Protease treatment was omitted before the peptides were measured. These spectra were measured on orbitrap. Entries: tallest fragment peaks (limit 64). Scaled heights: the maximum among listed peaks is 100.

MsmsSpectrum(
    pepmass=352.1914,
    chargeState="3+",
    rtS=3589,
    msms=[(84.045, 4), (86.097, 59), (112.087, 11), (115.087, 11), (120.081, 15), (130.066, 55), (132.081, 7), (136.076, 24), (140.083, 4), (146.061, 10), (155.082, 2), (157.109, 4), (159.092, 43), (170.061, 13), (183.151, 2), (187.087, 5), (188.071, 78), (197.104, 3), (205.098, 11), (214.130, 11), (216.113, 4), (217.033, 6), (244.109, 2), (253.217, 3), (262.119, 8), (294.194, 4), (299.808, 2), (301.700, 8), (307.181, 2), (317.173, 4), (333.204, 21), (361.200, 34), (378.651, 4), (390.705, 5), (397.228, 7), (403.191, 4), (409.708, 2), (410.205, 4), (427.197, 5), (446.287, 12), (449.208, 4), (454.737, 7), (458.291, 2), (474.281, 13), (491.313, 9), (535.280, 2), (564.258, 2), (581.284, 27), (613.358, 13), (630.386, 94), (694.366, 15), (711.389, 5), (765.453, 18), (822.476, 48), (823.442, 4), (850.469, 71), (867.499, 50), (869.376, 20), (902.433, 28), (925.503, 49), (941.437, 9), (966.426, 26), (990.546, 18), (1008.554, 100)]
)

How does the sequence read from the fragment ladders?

The 3+ precursor at m/z 352.1914 corresponds to a neutral mass of 1053.552 Da.

y series, read from the C-terminus, starting from water plus a proton (19.018):
y1 205.098: +186.080 = W
y2 262.119: +57.021 = G
y4 581.284: +319.165 = a gap that could be R + Y
y5 694.366: +113.082 = L/I
Mass difference, last y ion to MH+: 360.19 = a stretch that the mass alone does not identify

Start at 1.007 (a proton) and follow the b series from the N-terminus:
b2 214.130: +213.123 = a gap that could be G + R, or N + V
b3 361.200: +147.070 = F
b4 474.281: +113.081 = L/I
b5 630.386: +156.105 = R
b7 850.469: +220.083 = a gap that could be G + Y
MH+ minus water minus the last b ion: 186.08 = W

Given the precursor mass, the b ion at 630.386 and the y ion at 262.119 break bonds that are 163.06 apart: Y

Sequence with mass gaps: [213.123 Da]FLRYGW. Read L as L or I.

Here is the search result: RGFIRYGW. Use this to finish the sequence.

213.123: RG, 213.123 by calculation
Its calculated mass is 1053.551 Da, and the precursor gives 1053.552.

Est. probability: 0.99
Annotation:
y1	205.098
y2	262.119
y4	581.284
y5	694.366
b2	214.130
b3	361.200
b4	474.281
b5	630.386
b6++	397.228
b7	850.469
y1-H2O	187.087
y2-H2O	244.109
y4-NH3	564.258
b2-NH3	197.104
b5-NH3	613.358
b5-NH3++	307.181
a3	333.204
a4	446.287
a7	822.476
L/I immonium	86.097
R-NH3 immonium	112.087
F immonium	120.081
Y immonium	136.076
W immonium	159.092